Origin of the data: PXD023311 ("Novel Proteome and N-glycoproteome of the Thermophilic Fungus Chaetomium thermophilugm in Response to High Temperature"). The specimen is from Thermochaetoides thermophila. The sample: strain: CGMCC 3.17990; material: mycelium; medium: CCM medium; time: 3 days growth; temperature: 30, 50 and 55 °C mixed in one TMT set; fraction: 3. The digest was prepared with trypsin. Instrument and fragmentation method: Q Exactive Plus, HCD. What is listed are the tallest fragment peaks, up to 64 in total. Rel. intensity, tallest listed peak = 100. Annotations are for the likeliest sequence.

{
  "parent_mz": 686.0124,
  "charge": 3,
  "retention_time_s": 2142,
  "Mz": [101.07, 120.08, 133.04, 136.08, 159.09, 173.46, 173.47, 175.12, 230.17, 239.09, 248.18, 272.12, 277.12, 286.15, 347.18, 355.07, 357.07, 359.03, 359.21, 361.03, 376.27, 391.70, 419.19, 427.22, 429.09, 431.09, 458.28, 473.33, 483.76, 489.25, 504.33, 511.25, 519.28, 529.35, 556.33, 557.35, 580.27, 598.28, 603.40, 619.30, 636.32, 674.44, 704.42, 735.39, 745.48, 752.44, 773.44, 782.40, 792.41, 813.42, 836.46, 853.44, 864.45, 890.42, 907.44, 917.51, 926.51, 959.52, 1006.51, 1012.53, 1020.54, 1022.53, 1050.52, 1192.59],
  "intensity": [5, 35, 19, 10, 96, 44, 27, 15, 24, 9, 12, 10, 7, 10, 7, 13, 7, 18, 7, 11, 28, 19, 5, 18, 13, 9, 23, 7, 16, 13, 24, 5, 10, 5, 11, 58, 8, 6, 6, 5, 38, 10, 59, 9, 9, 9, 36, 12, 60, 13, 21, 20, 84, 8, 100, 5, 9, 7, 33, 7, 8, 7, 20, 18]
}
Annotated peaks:
* 175.12 = y1
* 489.25 = y3
* 636.32 = y4
* 735.39 = y5
* 792.41 = y6
* 907.44 = y7
* 1006.51 = y8
* 1192.59 = y9
* 359.21 = b1
* 458.28 = b2
* 557.35 = b3
* 704.42 = b4
* 864.45 = b5
* 1050.52 = b6
* 286.15 = y2-NH3
* 619.30 = y4-NH3
* 529.35 = a3
* 836.46 = a5
* 1022.53 = a6
* 272.12 = internal VDG
* 419.19 = internal DGVF
* 101.07 = imm(Q)
* 120.08 = imm(F)
* 133.04 = imm(C(cam))
* 159.09 = imm(W)
* 230.17 = tag ion
Rank 1: [TMT6plex]-EVVFC[Carbamidomethyl]WVDGVFWQR, confident, 99%
Elemental formula: C95[13C]4H139N22[15N]O23S; Mass error: -4.2 ppm; Share of listed intensity explained: 61%; Bond coverage: 12 of 13; From protein: Thioredoxin domain-containing protein (CTHT_0038460, G0S8L0); Residues: 601-614; Measured neutral mass: 2055.015 Da